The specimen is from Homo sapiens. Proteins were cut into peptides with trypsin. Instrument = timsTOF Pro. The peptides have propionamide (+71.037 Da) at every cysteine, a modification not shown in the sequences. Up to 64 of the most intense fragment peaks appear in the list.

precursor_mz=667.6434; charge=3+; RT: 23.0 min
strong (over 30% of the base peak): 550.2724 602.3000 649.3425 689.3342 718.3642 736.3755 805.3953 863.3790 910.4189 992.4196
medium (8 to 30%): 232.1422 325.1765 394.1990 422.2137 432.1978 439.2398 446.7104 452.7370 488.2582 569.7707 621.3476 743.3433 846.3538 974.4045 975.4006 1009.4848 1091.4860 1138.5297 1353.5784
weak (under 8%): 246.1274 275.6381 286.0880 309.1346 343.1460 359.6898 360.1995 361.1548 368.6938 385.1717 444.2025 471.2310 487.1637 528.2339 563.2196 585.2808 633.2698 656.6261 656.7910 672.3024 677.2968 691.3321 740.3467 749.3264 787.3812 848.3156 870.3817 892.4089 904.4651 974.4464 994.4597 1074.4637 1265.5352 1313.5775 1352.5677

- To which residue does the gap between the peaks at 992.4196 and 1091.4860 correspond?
  The gap is 99.0664, which matches valine (V), residue mass 99.0684.

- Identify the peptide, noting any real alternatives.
  HGNIQVSCVECSNQQGR (secure)

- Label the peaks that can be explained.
  y2 232.1422, y3 360.1995, y4 488.2582, y5 602.3000, y6 689.3342, y7 863.3790, y7^2 432.1978, y8 992.4196, y9 1091.4860, y10 1265.5352, y10^2 633.2698, y11 1352.5677, b3 309.1346, b4 422.2137, b5 550.2724, b5^2 275.6381, b6 649.3425, b6^2 325.1765, b7 736.3755, b7^2 368.6938, b8 910.4189, b9 1009.4848, b10 1138.5297, b10^2 569.7707, b11^2 656.7910, y4-NH3 471.2310, y5-NH3 585.2808, y6-NH3 672.3024, y7-NH3 846.3538, y8-H2O 974.4045, y8-NH3 975.4006, y9-NH3 1074.4637, b7-H2O 718.3642, b7-H2O^2 359.6898, b8-H2O 892.4089, b8-H2O^2 446.7104, a6 621.3476, VSC-H2O internal 343.1460, VSC internal 361.1548

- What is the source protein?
  DmX-like protein 2 (DMXL2, Q8TDJ6), residues 55 to 71.